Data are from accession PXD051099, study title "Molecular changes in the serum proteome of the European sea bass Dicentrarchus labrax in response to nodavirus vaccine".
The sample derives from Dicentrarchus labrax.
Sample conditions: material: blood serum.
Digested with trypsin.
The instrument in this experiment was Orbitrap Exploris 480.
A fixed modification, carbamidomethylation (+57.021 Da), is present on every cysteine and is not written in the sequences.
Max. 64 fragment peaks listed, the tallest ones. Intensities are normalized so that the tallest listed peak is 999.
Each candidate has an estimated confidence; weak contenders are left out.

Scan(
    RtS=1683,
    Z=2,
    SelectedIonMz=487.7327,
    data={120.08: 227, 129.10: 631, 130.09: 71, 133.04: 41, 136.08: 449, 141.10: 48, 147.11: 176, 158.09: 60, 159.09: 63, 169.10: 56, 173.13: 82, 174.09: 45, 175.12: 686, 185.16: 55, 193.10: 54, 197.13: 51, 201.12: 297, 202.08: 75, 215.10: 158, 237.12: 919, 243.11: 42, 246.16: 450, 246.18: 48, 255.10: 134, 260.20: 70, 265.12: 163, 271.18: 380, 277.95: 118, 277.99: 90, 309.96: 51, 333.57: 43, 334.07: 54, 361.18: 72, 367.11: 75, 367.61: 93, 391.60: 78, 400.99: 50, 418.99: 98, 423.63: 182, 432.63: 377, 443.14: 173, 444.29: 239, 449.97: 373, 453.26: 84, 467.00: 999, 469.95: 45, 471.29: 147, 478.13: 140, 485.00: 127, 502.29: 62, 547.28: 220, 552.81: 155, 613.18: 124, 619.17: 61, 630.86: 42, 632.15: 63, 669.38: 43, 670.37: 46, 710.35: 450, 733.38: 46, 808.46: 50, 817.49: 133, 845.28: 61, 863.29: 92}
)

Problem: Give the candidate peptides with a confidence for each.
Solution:
* TYYSVN(deam)AR - 99%

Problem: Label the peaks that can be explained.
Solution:
- 237.12: a2
- 175.12: y1
- 246.16: y2
- 710.35: y6
- 136.08: immonium Y
- 547.28: y5
- 265.12: b2
- 361.18: y3
- 158.09: y1-NH3